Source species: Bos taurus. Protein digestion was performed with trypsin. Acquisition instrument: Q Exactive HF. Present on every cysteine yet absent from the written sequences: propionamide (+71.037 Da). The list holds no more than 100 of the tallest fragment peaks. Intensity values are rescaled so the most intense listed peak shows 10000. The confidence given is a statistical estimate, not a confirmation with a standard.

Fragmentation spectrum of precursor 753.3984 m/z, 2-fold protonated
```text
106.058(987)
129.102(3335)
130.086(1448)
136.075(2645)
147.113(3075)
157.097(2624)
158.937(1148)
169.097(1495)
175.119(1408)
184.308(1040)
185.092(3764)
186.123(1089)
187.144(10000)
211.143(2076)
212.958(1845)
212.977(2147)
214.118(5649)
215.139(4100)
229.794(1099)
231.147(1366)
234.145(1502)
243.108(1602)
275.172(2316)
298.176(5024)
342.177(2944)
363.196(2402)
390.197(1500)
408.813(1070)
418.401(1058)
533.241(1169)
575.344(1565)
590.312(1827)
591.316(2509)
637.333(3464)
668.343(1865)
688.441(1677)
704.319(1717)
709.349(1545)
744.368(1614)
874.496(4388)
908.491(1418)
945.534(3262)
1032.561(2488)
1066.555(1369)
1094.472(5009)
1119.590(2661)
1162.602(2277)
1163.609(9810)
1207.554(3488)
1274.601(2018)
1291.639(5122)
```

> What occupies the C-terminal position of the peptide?
Arginine, symbol R.

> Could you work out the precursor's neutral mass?
Result 1504.782 Da; calc: (m/z − 1.00728) × 2.

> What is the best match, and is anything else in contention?
TLGDSSAGEIVLSTR 0.90

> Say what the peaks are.
y1 (175.119), a2 (187.144), b2 (215.139), y3 (363.196), y5 (575.344), y13-H2O++ (637.333), y6 (688.441), y8 (874.496), y9 (945.534), y10 (1032.561), y11 (1119.590), y13-NH3 (1274.601), y13 (1291.639)

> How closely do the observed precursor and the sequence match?
The error is +5.9 ppm, given a calculated m/z of 753.3939.

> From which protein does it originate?
Platelet-derived growth factor receptor beta (PDGFRB, F1N759), residues 355 to 369.

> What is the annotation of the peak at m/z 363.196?
Peak m/z 363.196 -> y3: the last 3 residues (STR), charge 1+.

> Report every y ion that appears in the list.
y1, y3, y5, y6, y8, y9, y10, y11 and y13.